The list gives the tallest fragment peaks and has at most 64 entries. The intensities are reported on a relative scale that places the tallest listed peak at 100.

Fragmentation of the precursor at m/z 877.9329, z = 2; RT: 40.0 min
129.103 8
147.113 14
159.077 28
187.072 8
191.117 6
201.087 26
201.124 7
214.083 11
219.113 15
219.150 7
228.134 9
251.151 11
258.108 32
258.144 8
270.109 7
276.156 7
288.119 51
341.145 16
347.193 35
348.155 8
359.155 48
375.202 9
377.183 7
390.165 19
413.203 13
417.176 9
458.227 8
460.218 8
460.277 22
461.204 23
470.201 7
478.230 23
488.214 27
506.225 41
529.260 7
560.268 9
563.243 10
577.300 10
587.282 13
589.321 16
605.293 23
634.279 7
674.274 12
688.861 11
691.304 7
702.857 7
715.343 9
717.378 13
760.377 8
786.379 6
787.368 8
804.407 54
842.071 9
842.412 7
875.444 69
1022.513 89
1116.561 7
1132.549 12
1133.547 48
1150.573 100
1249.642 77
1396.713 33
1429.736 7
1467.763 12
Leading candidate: TGEAFVQFASQEIAEK (confidence 50%) or TGEAFVQFASQELAEK (confidence 50%)
I/L variants: identical fragment masses.
Measured neutral mass: 1753.851 Da
Matched peaks for the leading candidate: y1-H2O (129.103) | y1 (147.113) | b2 (159.077) | int(GE) (187.072) | int(AF-CO) (191.117) | int(EA) (201.087) | int(AF) (219.113) | int(VQ) (228.134) | int(QE) (258.108) | y2-H2O (258.144) | b3-H2O (270.109) | y2 (276.156) | b3 (288.119) | b4-H2O (341.145) | y3 (347.193) | int(EAF) (348.155) | b4 (359.155) | int(FVQ) (375.202) | int(SQEI) (458.227) | y4 (460.277) | a5 (478.230) | b5-H2O (488.214) | b5 (506.225) | a6 (577.300) | b6-H2O (587.282) | y5 (589.321) | b6 (605.293) | b7-H2O (715.343) | y6 (717.378) | y7 (804.407) | y8 (875.444) | y9 (1022.513) | y10-NH3 (1133.547) | y10 (1150.573) | y11 (1249.642) | y12 (1396.713)

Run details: The specimen is from Homo sapiens. Recorded for this sample: run type: fraction series; strain: Hep3B; material: cells; health: hepatocellular carcinoma; method: Q Exactive, data-dependent LC-MS/MS; fraction: fraction 3. Fragmentation used: HCD.